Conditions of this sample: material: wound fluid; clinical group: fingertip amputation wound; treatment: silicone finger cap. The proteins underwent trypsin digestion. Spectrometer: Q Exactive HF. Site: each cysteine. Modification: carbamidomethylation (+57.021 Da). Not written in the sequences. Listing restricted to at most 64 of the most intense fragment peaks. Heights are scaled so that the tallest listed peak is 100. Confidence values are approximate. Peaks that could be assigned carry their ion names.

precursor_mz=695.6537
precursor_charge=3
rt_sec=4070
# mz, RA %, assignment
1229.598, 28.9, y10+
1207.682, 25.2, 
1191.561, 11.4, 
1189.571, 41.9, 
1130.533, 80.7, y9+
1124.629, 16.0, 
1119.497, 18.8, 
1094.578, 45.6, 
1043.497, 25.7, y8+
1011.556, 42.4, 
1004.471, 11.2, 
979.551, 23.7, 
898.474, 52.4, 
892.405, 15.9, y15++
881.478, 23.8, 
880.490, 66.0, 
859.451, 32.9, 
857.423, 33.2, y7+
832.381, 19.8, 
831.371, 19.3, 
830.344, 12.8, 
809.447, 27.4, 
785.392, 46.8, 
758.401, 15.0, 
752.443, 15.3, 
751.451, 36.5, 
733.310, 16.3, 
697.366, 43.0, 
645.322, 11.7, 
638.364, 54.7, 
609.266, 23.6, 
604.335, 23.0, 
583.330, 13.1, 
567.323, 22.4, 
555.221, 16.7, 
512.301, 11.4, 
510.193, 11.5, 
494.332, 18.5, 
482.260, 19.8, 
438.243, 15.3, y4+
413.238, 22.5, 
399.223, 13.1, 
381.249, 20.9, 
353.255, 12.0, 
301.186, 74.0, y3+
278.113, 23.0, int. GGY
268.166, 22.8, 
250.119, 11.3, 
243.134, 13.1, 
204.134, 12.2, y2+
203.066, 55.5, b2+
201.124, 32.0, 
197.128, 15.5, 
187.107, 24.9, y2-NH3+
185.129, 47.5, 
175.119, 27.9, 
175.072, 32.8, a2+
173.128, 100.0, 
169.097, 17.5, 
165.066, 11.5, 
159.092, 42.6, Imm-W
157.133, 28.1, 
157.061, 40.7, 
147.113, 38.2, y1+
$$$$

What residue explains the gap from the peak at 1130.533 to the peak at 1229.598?
Difference 99.065, in line with valine (V) (residue mass 99.068).

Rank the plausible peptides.
  SDVGGYNYVSWYQQHPGK (prob. 99%)

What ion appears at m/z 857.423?
The peak at m/z 857.423 comes from y7+, that is, the last 7 residues (YQQHPGK), charge 1+.

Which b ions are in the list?
b2.